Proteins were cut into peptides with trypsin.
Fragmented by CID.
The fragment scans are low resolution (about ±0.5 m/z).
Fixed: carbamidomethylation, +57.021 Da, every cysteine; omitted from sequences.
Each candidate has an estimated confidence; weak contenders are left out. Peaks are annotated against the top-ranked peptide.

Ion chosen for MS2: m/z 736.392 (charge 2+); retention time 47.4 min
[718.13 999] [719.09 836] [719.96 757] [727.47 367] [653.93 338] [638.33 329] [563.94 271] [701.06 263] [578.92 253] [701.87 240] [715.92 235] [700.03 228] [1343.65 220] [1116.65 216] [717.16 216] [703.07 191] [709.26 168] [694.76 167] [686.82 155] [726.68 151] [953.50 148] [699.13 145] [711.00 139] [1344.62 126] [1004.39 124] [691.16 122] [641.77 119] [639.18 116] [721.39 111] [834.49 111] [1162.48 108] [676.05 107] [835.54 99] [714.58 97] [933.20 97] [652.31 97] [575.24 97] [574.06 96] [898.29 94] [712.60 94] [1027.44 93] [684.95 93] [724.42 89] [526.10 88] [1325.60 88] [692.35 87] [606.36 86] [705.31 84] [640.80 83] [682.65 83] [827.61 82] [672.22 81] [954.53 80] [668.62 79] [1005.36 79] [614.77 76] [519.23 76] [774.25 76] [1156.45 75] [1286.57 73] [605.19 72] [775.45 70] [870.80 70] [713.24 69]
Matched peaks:
- 519.23: b5
- 606.36: b6
- 638.33: y6
- 639.18: y6+i
- 727.47: precursor-18(2+)
- 834.49: b8
- 953.50: y9
- 954.53: y9+i
- 1004.39: b10
- 1005.36: b10+i
- 1116.65: y10
- 1162.48: b12
- 1286.57: y12
- 1325.60: b13
- 1343.65: y13
- 1344.62: y13+i
Ranking:
#1 KGGLYSLDVASAYK, 0.99
Chemical formula: C67H106N16O21
Theoretical neutral mass: 1470.7718 Da
Share of listed intensity explained: 22%
Backbone bonds with an ion: 9 of 13
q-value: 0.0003
Measured neutral mass: 1470.769 Da
Residues whose order the peaks leave open: G3-L4, L7-D8, V9-A10, S11-A12